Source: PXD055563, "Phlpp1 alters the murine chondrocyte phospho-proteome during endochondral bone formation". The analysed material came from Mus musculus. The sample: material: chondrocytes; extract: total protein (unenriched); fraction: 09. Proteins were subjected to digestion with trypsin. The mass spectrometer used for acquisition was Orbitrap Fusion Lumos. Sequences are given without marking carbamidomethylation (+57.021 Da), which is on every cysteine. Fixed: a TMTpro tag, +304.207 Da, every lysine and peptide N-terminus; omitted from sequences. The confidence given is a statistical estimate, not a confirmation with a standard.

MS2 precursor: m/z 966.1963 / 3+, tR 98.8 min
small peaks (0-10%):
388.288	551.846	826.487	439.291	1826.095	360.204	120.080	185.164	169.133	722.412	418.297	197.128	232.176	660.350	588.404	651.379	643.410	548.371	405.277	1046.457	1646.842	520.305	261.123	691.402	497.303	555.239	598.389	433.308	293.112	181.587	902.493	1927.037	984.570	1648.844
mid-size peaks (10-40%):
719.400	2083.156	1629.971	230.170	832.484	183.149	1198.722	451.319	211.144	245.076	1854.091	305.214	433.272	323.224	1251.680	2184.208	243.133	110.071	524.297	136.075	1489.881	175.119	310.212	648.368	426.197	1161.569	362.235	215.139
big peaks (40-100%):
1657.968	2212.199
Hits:
  QSQALPLRPPPPAPVNDEPIVIED: almost certain, 99%
Mods: only the fixed ones
Monoisotopic mass: 2895.5667 Da
Mass error: +0.1 ppm
Matched intensity: 63%
Bond coverage: 12 of 23
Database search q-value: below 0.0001
Species: Mus musculus
Observed mass: 2895.567 Da
Identified fragments: 433.272 (b1); 520.305 (b2); 648.368 (b3); 719.400 (b4); 832.484 (b5); 1198.722 (b8); 1489.881 (b11); 1657.968 (b13); 1854.091 (b15); 984.570 (b16 2+); 2083.156 (b17); 2212.199 (b18); 245.076 (y2-H2O); 405.277 (a1); 691.402 (a4); 1629.971 (a13); 1826.095 (a15); 2184.208 (a18); 169.133 (int. PV-CO); 183.149 (int. LP-CO); 197.128 (int. PV); 211.144 (int. LP); 215.139 (int. IE-CO); 243.133 (int. IE); 310.212 (int. PIV); 426.197 (int. PVND); 555.239 (int. PVNDE); 305.214 (whole tag)